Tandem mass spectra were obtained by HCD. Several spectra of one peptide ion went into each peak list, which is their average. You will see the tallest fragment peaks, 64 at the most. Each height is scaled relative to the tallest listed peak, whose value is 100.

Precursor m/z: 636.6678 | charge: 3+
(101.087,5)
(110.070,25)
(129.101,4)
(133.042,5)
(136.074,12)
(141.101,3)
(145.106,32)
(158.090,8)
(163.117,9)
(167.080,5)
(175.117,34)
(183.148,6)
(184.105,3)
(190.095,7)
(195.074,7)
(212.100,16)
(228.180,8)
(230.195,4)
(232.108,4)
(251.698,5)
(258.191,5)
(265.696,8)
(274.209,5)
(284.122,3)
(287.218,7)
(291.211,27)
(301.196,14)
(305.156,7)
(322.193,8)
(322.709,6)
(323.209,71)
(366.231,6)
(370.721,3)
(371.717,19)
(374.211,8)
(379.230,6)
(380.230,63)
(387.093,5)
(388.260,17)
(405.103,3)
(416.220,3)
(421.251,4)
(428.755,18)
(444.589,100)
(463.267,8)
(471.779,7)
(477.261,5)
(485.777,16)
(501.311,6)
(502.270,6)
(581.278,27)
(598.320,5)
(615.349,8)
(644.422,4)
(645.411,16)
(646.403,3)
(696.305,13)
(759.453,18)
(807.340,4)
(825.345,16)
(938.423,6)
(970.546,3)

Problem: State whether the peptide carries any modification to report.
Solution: Yes, namely an iTRAQ 4-plex tag on the N-terminus, an iTRAQ 4-plex tag on K2 and carbamidomethylation on C10.

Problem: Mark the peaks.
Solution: 175.117 = y1 +R; 421.251 = y3 +VF; 581.278 = y4 +C[Carbamidomethyl]; 696.305 = y5 +D; 825.345 = y6 +E; 938.423 = y7 +I; 258.191 = b1 +[iTRAQ4plex]-I; 265.696 = b2++ +K[iTRAQ4plex]; 645.411 = b3 +D; 323.209 = b3++; 759.453 = b4 +N; 380.230 = b4++; 428.755 = b5++ +P; 970.546 = b6 +N; 485.777 = b6++; 158.090 = y1-NH3; 305.156 = y2-NH3; 807.340 = y6-H2O; 371.717 = b4-NH3++; 477.261 = b6-NH3++; 598.320 = b8-NH3++; 230.195 = a1; 184.105 = int NP-CO; 212.100 = int NP; 387.093 = int EDC[Carbamidomethyl]-H2O; 405.103 = int EDC[Carbamidomethyl]; 502.270 = int K[iTRAQ4plex]DN; 133.042 = Imm-C(cam); 145.106 = whole tag; 646.403 = b3 isotope

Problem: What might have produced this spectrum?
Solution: [iTRAQ4plex]-IK[iTRAQ4plex]DNPNIEDC[Carbamidomethyl]VFR (0.99)